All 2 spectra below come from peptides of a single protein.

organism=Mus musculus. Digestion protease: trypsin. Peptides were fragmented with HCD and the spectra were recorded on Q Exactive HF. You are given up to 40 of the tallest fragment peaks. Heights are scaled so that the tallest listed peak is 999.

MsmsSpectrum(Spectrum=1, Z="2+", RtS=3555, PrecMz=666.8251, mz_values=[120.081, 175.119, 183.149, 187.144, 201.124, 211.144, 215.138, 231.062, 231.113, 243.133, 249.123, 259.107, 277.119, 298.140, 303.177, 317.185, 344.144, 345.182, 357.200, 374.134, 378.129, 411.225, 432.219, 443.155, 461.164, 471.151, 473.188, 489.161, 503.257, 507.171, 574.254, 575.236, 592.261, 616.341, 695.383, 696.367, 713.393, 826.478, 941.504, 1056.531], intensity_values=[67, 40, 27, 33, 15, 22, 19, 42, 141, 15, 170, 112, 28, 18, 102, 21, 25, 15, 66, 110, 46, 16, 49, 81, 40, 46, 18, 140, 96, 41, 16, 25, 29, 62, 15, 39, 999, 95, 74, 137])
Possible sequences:
1. EFDDLPLAEQR: 99%
Fragment assignments: {"y(6)": 713.393, "a(2)": 249.123, "b(4)-H2O": 489.161, "y(9)": 1056.531, "b(2)-H2O": 259.107, "b(3)-H2O": 374.134, "y(2)": 303.177, "y(4)": 503.257, "y(7)": 826.478, "y(8)": 941.504, "F immonium": 120.081, "y(6)++": 357.200, "y(5)": 616.341, "y(3)": 432.219, "int FDD": 378.129, "int DD": 231.062, "b(4)": 507.171, "y(1)": 175.119, "y(6)-NH3": 696.367, "b(2)": 277.119, "int LP-CO": 183.149, "int DDL": 344.144, "int LP": 211.144, "int PLAE": 411.225, "y(6)-H2O": 695.383}

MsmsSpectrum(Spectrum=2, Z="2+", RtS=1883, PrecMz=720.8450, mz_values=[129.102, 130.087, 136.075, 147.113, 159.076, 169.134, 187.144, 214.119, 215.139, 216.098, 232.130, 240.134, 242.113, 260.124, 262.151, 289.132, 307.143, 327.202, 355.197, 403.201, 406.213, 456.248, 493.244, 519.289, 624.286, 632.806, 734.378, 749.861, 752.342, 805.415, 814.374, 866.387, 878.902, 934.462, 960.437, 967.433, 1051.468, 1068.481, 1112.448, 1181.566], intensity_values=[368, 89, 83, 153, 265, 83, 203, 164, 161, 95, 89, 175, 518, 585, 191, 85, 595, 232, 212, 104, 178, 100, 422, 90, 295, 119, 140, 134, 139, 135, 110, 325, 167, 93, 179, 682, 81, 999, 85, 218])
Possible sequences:
1. TGTLTTNQMSVC(cam)K: 99%
Fragment assignments: {"y(9)": 1068.481, "y(8)": 967.433, "y(2)": 307.143, "b(3)": 260.124, "b(3)-H2O": 242.113, "y(4)": 493.244, "y(1)-H2O": 129.102, "y(7)": 866.387, "y(5)": 624.286, "b(2)": 159.076, "y(10)": 1181.566, "b(4)-H2O": 355.197, "int TL-CO": 187.144, "y(3)": 406.213, "int TL": 215.139, "y(1)": 147.113, "y(6)": 752.342, "y(11)-H2O++": 632.806, "b(5)-H2O": 456.248, "int TN": 216.098, "a(3)": 232.130, "y(1)-NH3": 130.087, "y(2)-H2O": 289.132}

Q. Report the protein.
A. Sarcoplasmic/endoplasmic reticulum calcium ATPase 1 (Atp2a1, Q8R429).

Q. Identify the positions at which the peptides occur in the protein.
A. TGTLTTNQMSVCK (353-365), EFDDLPLAEQR (657-667).

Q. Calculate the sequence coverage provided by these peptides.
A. 24 of 994 amino acid residues (2%).